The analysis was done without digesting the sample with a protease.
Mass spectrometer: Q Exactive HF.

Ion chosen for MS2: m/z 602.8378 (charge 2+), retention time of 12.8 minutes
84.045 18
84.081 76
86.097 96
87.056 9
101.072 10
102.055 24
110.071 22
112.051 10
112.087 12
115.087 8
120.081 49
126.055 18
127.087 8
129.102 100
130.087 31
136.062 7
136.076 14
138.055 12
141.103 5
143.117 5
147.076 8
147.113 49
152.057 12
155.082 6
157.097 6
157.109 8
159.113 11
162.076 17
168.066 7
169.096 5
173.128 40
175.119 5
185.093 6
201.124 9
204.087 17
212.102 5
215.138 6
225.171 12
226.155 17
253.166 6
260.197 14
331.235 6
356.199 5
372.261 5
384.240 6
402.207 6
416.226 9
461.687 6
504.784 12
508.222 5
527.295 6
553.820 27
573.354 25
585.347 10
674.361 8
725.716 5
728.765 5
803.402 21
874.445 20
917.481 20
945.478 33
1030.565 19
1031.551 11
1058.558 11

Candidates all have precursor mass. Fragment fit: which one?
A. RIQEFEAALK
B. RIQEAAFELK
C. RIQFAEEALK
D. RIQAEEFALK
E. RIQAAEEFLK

A. The number of matched b and y ions is 10 for A, 5 for B, 6 for C, 6 for D and 4 for E.

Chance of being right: 0.99
Peak annotations:
84.045  Imm-E-H2O
84.081  Imm-K-NH3
86.097  Imm-L/I
101.072  Imm-Q
102.055  Imm-E
112.087  Imm-R-NH3
120.081  Imm-F
129.102  y1-H2O
130.087  y1-NH3
147.113  y1
253.166  b2-NH3
260.197  y2
331.235  y3
402.207  b6^2
527.295  b4
674.361  b5
803.402  b6
874.445  b7
917.481  y8-H2O
945.478  b8
1030.565  y9-H2O
1031.551  y9-NH3
1058.558  b9